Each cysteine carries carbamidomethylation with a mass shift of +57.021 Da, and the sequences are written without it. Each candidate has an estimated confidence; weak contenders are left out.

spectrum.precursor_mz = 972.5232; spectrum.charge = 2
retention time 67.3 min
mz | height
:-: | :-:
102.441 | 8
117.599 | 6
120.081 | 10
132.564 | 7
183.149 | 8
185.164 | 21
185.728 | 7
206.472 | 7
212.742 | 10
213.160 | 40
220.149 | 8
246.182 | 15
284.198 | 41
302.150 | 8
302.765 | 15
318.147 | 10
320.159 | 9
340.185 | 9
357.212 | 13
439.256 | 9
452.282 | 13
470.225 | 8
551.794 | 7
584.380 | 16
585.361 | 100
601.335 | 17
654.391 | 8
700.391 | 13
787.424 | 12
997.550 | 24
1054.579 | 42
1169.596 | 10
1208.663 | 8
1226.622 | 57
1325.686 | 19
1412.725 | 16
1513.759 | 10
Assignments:
mz,ion
246.182,y2
585.361,y5
700.391,y6
787.424,y7
997.550,y9
1054.579,y10
1169.596,y11
1226.622,y12
1325.686,y13
1412.725,y14
1513.759,y15
213.160,b2
284.198,b3
357.212,y3-H2O
601.335,b6-H2O
185.164,a2
302.150,internal-AFT-H2O
320.159,internal-AFT
340.185,internal-PIQ[Deamidated]
439.256,internal-PIQ[Deamidated]V
120.081,immonium F
Sequence: VLAFTSVGDGPLSDPIQ[Deamidated]VK
Probability: 0.95
Not ruled out: n/a
Mods: deamidation on Q17
Calculated monoisotopic mass: 1943.0252 Da
Bonds covered: 13 of 18
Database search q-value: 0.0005
Residues whose order the peaks leave open: V1-L2, P11-L12, P15-Q17, V18-K19

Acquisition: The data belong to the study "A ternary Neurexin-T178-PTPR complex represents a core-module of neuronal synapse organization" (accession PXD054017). The study covers Mus musculus and Rattus norvegicus. Experimental condition: genotype: T178B knockdown (shRNA); treatment: affinity purification with anti-PTPRS; method: Q Exactive HF-X, HCD top25. enzyme=trypsin.